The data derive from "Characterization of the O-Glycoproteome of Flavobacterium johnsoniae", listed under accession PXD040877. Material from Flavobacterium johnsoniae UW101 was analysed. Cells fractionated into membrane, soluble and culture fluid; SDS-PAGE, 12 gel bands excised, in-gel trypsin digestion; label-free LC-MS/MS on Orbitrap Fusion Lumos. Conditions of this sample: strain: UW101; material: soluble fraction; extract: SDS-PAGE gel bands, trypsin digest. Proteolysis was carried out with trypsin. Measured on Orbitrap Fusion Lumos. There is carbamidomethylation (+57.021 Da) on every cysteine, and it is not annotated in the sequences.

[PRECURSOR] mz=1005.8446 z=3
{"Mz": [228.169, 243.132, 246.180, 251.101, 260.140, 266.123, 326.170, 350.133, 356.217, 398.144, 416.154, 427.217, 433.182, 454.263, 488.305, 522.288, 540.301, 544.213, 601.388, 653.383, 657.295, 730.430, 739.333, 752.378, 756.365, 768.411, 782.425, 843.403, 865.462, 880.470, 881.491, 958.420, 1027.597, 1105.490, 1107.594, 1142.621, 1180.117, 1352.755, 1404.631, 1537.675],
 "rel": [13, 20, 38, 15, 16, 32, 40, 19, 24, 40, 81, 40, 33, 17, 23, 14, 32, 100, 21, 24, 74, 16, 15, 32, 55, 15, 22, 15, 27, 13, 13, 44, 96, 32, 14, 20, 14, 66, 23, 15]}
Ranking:
1. DYHQLVSDFLDAMKPLDPSLELLEVK (confidence 99%)
Mods: none
Formula: C137H215N31O43S
Matched intensity: 84%
Cleavages seen: 15 of 25
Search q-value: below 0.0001
Source protein: TIGR02453 family protein (Fjoh_0215, A5FNG1)
Protein positions: 35-60
Stretches of unproven order: D1-H3, L10-A12, M13-K14, P15-L16, P18-L20, L23-E24, V25-K26
Assignments: y2-18 228.169, internal-LE 243.132, y2 246.180, a2 251.101, internal-MK 260.140, internal-HQ 266.123, internal-PLD 326.170, internal-SDF 350.133, internal-LEL 356.217, b3-18 398.144, b3 416.154, internal-PSLE 427.217, internal-KPLD 454.263, y4 488.305, internal-PSLEL 540.301, b4 544.213, y5 601.388, internal-PSLELL 653.383, b5 657.295, y6 730.430, b6-17 739.333, b6 756.365, b7 843.403, b8 958.420, y9 1027.597, b9 1105.490, y10 1142.621, y21^2 1180.117, y12 1352.755, b12 1404.631